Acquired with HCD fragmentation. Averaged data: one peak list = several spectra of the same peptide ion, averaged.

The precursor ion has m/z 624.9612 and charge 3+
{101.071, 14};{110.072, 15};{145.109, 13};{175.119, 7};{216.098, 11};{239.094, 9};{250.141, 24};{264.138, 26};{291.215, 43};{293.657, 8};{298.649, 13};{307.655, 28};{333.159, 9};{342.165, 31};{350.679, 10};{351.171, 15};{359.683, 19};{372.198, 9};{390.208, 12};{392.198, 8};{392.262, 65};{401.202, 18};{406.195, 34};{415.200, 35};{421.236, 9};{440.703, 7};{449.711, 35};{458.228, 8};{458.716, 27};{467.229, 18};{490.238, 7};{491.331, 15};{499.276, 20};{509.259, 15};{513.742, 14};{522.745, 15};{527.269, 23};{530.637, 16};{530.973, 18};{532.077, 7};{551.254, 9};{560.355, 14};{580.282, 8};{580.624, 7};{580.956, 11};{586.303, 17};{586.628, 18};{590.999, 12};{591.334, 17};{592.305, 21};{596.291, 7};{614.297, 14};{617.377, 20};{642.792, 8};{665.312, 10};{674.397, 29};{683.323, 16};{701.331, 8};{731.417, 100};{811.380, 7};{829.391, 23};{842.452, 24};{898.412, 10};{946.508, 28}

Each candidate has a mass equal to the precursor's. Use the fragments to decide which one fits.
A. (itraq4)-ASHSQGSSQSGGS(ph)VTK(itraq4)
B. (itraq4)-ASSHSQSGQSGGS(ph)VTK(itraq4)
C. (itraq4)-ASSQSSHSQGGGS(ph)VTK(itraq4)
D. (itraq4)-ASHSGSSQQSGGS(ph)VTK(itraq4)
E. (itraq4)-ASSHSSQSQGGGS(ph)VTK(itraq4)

Best fit: E
Tally of matched b and y ions: 7 for A, 12 for B, 9 for C, 7 for D and 15 for E.

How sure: 0.99
Assignments: 101.071: immonium Q; 110.072: immonium H; 145.109: intact tag; 216.098: int(SQ); 264.138: b4(2+); 291.215: y1; 298.649: b5-H2O(2+); 307.655: b5(2+); 342.165: b6-H2O(2+); 351.171: b6(2+); 372.198: b3-H2O; 390.208: b3; 392.262: y2; 406.195: b7-H2O(2+); 415.200: b7(2+); 449.711: b8-H2O(2+); 458.716: b8(2+); 491.331: y3; 499.276: a4; 509.259: b4-H2O; 513.742: b9-H2O(2+); 522.745: b9(2+); 527.269: b4; 551.254: b10(2+); 560.355: y4-H3PO4; 586.303: a5; 592.305: precursor-H3PO4(3+); 596.291: b5-H2O; 614.297: b5; 617.377: y5-H3PO4; 642.792: b13-H3PO4(2+); 674.397: y6-H3PO4; 683.323: b6-H2O; 701.331: b6; 731.417: y7-H3PO4; 811.380: b7-H2O; 829.391: b7; 898.412: b8-H2O; 946.508: y9-H3PO4